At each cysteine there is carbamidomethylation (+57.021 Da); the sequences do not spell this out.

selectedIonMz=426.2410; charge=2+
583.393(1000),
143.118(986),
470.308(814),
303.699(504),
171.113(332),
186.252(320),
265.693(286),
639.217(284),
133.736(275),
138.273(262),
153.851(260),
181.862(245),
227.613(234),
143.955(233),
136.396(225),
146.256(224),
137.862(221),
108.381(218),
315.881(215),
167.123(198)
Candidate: unidentified
Measured neutral mass: 850.467 Da

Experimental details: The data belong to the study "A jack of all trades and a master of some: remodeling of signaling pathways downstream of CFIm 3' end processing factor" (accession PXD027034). The sample under study is from Homo sapiens. Mass spectrometer used: Q Exactive HF.